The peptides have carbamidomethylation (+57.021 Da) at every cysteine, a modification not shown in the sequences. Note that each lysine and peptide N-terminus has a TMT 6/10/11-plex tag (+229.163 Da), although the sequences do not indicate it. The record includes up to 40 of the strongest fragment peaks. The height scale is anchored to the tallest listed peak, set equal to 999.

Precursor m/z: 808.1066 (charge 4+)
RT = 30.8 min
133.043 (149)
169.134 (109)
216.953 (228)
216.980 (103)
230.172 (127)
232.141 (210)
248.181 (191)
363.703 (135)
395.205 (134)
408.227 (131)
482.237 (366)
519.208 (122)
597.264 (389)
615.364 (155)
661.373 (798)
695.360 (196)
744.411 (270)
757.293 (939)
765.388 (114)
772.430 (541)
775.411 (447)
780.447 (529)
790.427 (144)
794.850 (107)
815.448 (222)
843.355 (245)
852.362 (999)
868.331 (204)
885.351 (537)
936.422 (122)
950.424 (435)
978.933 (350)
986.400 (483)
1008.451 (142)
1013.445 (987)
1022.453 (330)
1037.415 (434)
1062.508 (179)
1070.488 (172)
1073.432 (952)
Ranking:
  LGNTEACSPCHCSPVGSLSTQCDSYGR: almost certain, 99%
Chemical formula: C126[13C]4H206N39[15N]O48S4
Monoisotopic mass: 3228.3896 Da
Explained intensity: 66%
From protein: Laminin subunit gamma-1 (Lamc1, F1MAA7)
Position in protein: 387-413
Protein's organism: Rattus norvegicus
Observed mass: 3228.397 Da
Interpreted peaks: 133.04 imm(C(cam)); 230.17 cleaved tag; 232.14 y2; 395.21 y3; 482.24 y4; 597.26 y5; 615.36 b4; 744.41 b5; 757.29 y6; 815.45 b6; 843.36 b13-H2O^2+; 852.36 b13^2+; 868.33 y7-NH3; 885.35 y7; 950.42 b15^2+; 978.93 b16^2+; 986.40 y8; 1013.45 b17-H2O^2+; 1022.45 b17^2+; 1062.51 b8; 1070.49 b18-NH3^2+; 1073.43 y9

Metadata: The origin of the sample is Rattus norvegicus. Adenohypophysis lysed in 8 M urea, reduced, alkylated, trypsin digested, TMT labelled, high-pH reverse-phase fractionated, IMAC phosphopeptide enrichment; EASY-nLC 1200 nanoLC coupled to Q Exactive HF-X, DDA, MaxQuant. Sample conditions: material: adenohypophysis; multiplexed conditions: negative control and GnRH (gonadorelin) treated. The protease here was trypsin. Precursor fragmentation: HCD.